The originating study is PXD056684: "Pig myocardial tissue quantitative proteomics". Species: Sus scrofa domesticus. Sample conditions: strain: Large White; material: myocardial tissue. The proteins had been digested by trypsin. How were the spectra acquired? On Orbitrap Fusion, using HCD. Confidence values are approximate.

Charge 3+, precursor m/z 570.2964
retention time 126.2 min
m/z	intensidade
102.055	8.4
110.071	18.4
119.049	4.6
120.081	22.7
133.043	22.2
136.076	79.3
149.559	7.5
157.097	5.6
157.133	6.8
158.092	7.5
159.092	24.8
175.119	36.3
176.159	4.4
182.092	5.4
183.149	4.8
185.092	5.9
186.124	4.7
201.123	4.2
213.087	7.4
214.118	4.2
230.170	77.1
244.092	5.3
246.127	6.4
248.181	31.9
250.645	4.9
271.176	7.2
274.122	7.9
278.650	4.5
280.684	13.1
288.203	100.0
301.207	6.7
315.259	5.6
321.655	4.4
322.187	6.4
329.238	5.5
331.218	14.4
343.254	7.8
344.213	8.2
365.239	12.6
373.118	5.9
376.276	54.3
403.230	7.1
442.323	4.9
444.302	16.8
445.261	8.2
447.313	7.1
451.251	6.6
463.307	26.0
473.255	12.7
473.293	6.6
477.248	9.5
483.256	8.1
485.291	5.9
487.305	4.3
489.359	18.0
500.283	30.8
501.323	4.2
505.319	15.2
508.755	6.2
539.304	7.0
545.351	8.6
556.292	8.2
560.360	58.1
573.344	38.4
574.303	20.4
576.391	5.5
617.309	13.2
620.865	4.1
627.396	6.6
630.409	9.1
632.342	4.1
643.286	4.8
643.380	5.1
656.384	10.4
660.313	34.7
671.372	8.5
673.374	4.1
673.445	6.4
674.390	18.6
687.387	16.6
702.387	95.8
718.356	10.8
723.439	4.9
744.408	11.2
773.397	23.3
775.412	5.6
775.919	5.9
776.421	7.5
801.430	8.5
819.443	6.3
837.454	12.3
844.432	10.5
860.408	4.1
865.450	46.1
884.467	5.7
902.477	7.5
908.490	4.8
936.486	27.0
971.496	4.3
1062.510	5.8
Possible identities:
- (tmt)-TIEEYAIC(cam)PDLR [0.99]
Modified residues: a TMT 6/10/11-plex tag on the N-terminus and carbamidomethylation on C8 | Intensity explained: 53% | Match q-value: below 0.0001 | Precursor neutral mass: 1707.867 Da
Fragment matches: y1 = 175.119 | y2 = 288.203 | y3 = 403.230 | y4 = 500.283 | y4^2 = 250.645 | y5 = 660.313 | y6 = 773.397 | y7 = 844.432 | b1 = 331.218 | b2 = 444.302 | b3 = 573.344 | b4 = 702.387 | b5 = 865.450 | b6 = 936.486 | y1-NH3 = 158.092 | y2-NH3 = 271.176 | y4-NH3 = 483.256 | y5-NH3 = 643.286 | y5-H2O^2 = 321.655 | a3 = 545.351 | a4 = 674.390 | a5 = 837.454 | a6 = 908.490 | int(PD-CO) = 185.092 | int(PD) = 213.087 | int(IC(cam)-CO) = 246.127 | int(IC(cam)) = 274.122 | int(C(cam)PD) = 373.118 | Imm-E = 102.055 | Imm-C(cam) = 133.043 | Imm-Y = 136.076 | tag ion = 230.170
Likely co-fragmented peptide: (tmt)-NETLGGTC(cam)LNVGC(cam)IPSK(tmt)/4 at m/z 570.30, with y1 = 376.276 | y2 = 463.307 | b2 = 473.255 | y3 = 560.360 | b3 = 574.303 | y4 = 673.445 | b4 = 687.387 | b5 = 744.408 | b6 = 801.430 | b7 = 902.477 | b8 = 1062.510